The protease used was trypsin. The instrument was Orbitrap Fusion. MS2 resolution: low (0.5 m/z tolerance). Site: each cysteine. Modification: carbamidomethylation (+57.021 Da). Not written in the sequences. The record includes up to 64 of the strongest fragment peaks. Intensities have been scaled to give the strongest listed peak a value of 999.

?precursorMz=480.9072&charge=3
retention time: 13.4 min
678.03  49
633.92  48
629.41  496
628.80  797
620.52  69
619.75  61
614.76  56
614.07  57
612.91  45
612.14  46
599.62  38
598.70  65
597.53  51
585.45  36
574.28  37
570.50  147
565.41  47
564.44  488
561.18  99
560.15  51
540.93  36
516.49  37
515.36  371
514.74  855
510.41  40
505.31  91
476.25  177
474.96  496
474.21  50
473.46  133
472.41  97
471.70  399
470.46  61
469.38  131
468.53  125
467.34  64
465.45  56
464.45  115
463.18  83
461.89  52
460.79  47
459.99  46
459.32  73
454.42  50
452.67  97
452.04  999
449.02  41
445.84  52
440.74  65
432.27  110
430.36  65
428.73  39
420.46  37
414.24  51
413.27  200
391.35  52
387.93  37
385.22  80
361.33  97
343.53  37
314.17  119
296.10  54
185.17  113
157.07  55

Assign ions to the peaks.
185.17: b2
314.17: b3
361.33: y3
385.22: a4
413.27: b4
432.27: y4
440.74: b8 2+
452.04: y12 3+
474.96: parent-H2O 3+
505.31: b9 2+
514.74: y9 2+
561.18: y5
564.44: y10 2+
628.80: y11 2+

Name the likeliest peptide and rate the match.
SPEVPRDVEAADR
Confidence in the match: 0.99

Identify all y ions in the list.
y3, y4, y5, y9, y10, y11 and y12.

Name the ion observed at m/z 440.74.
The m/z 440.74 peak is b8 2+, meaning the first 8 residues (SPEVPRDV), charge 2+.

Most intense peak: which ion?
m/z 452.04: y12 3+, the last 12 residues (PEVPRDVEAADR), charge 3+.